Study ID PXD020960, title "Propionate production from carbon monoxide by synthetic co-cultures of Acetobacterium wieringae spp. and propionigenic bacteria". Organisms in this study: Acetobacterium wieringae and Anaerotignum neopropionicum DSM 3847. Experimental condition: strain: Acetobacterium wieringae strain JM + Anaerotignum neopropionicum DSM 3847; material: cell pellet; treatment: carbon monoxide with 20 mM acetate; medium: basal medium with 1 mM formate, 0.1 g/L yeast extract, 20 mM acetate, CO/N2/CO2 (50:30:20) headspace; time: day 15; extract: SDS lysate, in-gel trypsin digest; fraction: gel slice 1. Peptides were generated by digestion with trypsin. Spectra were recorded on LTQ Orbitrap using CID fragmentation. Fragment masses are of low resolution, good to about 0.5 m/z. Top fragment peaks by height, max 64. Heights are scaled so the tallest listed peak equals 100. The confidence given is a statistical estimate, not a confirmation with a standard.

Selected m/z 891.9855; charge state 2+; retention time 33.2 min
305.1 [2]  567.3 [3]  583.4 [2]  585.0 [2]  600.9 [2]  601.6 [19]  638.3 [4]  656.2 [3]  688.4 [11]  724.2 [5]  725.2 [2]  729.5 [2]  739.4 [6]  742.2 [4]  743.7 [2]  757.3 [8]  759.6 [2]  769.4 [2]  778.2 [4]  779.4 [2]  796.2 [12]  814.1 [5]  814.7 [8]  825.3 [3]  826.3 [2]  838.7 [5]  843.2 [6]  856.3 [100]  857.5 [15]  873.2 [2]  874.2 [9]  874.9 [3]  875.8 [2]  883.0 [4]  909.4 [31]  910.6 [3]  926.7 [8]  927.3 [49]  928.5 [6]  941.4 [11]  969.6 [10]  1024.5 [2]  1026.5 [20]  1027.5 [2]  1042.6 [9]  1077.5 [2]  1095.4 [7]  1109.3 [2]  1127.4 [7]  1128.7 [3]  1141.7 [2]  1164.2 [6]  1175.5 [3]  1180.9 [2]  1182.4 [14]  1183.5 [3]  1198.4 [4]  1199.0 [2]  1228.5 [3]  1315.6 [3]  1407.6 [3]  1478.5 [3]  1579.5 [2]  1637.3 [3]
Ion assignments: 305.1 -> y3; 688.4 -> y8; 856.3 -> y10; 969.6 -> y11; 1026.5 -> y12; 1127.4 -> y13; 1198.4 -> y14; 656.2 -> b7; 757.3 -> b8; 814.1 -> b9; 927.3 -> b10; 1024.5 -> b11; 1095.4 -> b12; 1182.4 -> b13; 1478.5 -> b17; 1579.5 -> b18; 742.2 -> y9-17; 567.3 -> b6-18; 638.3 -> b7-18; 739.4 -> b8-18; 796.2 -> b9-18; 909.4 -> b10-18; 1077.5 -> b12-18; 883.0 -> parent-18^2; 857.5 -> y10 iso1; 910.6 -> b10-18 iso1; 928.5 -> b10 iso1; 1027.5 -> y12 iso1; 1183.5 -> b13 iso1
Proposed peptide: SAAELLATGLPASPGAATGK - confident, 99%
PTMs: none; Error: +2.3 ppm; Share of listed intensity explained: 70%; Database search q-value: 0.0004; Observed mass: 1781.956 Da; Cleavage: one end was not made by the enzyme; Order not shown by the fragments: S1-L6, P14-A17, G19-K20